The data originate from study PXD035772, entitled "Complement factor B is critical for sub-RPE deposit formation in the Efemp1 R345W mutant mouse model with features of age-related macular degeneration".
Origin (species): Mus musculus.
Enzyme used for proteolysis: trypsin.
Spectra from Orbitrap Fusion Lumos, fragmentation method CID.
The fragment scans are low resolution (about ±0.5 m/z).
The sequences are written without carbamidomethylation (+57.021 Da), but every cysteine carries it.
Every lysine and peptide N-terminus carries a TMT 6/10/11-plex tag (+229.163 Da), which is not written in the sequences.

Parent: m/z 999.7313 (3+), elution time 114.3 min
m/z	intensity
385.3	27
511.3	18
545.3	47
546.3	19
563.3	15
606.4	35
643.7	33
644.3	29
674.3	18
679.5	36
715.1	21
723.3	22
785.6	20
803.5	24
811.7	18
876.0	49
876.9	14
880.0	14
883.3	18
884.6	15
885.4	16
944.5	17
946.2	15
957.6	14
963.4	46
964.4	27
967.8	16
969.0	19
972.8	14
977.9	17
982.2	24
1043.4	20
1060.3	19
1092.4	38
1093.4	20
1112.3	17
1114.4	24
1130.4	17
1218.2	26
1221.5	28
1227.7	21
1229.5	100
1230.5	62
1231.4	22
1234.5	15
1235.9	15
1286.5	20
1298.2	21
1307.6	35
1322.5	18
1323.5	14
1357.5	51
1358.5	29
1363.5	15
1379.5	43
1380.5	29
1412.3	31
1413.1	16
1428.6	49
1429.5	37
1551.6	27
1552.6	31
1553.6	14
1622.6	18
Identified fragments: y3 +PLR = 385.3 | y4 +C = 545.3 | y5 +E = 674.3 | y6 +E = 803.5 | y7 +C = 963.4 | y8 +E = 1092.4 | y9 +E = 1221.5 | y10 +T = 1322.5 | y11 +G = 1379.5 | y12++ +W(+3.99) = 785.6 | y17++ = 977.9 | b3 +M(+15.99)DA = 563.3 | b4 +C = 723.3 | b5 +C = 883.3 | b6 +C = 1043.4 | b7 +S = 1130.4 | b8 +V = 1229.5 | b9 +G = 1286.5 | b9++ = 643.7 | b10 +A = 1357.5 | b11 +A = 1428.6 | b11++ = 715.1 | b22++ = 1412.3 | y12-H2O = 1551.6 | y13-H2O = 1622.6 | y15-H2O++ = 876.0 | y17-H2O++ = 969.0 | b7-H2O = 1112.3 | b14-H2O++ = 880.0 | b15-H2O++ = 944.5 | y20++ or b19-H2O++ = 1218.2 | y4 M+1 = 546.3 | y7 M+1 = 964.4 | y8 M+1 = 1093.4 | b8 M+1 = 1230.5 | y10 M+1 = 1323.5 | b10 M+1 = 1358.5 | y11 M+1 = 1380.5 | b11 M+1 = 1429.5
First choice: M(+15.99)DACCCSVGAAW(+3.99)GTEECEECPLR
Posterior probability: 90%
Also possible: none found
Molecular formula: C114[13C]4H186N33[15N]O45S6
Bonds covered: 19 of 22
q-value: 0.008
Species: Mus musculus
Order not fixed by the main ion series: M1-A3, P21-L22